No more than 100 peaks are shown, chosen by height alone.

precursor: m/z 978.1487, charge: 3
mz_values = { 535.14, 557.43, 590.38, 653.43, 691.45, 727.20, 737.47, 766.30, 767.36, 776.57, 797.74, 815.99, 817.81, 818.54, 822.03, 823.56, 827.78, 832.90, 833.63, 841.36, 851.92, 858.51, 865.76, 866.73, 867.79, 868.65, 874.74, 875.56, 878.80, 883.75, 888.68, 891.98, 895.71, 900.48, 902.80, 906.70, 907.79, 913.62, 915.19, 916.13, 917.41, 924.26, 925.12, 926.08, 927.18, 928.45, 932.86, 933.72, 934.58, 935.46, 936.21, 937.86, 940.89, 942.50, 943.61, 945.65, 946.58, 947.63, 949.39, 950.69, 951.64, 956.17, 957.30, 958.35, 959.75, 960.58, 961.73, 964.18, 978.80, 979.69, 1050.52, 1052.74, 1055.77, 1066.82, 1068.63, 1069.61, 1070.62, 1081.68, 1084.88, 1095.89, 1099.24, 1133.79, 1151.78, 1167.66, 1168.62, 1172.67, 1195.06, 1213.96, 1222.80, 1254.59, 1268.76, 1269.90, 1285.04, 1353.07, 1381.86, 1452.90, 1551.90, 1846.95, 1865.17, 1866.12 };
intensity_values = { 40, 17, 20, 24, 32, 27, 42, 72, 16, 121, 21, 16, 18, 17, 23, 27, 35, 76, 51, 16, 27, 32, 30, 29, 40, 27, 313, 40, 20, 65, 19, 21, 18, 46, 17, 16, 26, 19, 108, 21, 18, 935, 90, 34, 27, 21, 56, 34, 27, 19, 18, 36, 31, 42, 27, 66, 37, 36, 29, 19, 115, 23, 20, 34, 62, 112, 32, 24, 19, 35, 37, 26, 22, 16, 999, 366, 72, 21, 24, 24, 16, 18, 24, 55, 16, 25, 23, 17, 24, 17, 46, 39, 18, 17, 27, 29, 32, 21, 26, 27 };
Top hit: SDAESYLGQTVTEAVITVPAYFTDAQR, probability 99%
Mass error: +3.6 ppm
Backbone bonds with an ion: 8 of 26
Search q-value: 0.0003
From protein: Chaperone protein DnaK (dnaK, Q182E8)
Position in protein: 101-127
Organism: Clostridioides difficile
Neutral mass: 2931.424 Da
Interpreted peaks: 1068.63 y9, 924.26 b18-18^2+, 1069.61 y9 iso1, 874.74 b17-18^2+, 776.57 b15^2+ or y14^2+, 951.64 b9, 1167.66 y10, 1268.76 y11, 900.48 y7, 737.47 y6, 1269.90 y11 iso1, 823.56 b8, 653.43 b6, 1055.77 y19^2+, 1168.62 y10 iso1

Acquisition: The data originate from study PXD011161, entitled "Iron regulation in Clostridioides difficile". The biological material was derived from Clostridioides difficile 050-P50-2011. The sample: material: cells (cytoplasmic proteome); genotype: wild type; treatment: high iron; dose: 15 µM iron; time: exponential growth phase; medium: Clostridium difficile minimal medium (CDMM). Proteolysis: trypsin. Fragment spectra were generated by CID and measured on LTQ Orbitrap Elite. The fragment scans are low resolution (about ±0.5 m/z).